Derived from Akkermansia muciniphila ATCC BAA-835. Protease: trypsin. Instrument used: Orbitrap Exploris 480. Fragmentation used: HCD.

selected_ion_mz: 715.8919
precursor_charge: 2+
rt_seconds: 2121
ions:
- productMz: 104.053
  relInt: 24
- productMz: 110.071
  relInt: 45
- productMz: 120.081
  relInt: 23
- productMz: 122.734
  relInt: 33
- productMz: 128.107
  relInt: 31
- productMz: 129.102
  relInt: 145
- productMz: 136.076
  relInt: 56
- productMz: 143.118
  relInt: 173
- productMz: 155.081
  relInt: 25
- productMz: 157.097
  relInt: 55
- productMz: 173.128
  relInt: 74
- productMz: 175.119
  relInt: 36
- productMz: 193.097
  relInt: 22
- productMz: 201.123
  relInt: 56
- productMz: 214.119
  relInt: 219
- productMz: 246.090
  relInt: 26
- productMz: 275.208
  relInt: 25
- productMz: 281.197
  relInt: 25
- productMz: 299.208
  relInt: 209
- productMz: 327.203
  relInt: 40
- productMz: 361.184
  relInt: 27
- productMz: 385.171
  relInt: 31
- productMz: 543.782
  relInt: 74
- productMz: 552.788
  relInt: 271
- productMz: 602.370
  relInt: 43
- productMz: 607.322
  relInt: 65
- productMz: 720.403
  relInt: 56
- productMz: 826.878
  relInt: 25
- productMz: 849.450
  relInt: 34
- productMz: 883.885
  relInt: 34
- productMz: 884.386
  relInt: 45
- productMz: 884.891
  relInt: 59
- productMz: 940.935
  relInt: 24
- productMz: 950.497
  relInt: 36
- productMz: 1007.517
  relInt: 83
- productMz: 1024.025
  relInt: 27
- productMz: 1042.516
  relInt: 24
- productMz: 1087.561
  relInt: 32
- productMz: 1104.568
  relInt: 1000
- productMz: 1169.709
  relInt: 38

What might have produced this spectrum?
GVGIPGTEIFVGER
Assignment confidence: 0.90

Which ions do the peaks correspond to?
120.081 (imm. F) | 129.102 (a2) | 155.081 (internal-PG) | 157.097 (b2) | 175.119 (y1) | 214.119 (b3) | 299.208 (a4) | 327.203 (b4) | 361.184 (y3) | 385.171 (internal-PGTE) | 543.782 (y10-H2O(2+)) | 552.788 (y10(2+)) | 607.322 (y5) | 720.403 (y6) | 849.450 (y7) | 950.497 (y8) | 1007.517 (y9) | 1104.568 (y10)

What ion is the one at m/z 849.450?
m/z: 849.450 | Ion: y7 | Description: the last 7 residues (EIFVGER), charge 1+

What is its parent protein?
Acetylglutamate kinase (argB, B2URE3), residues 123 to 136.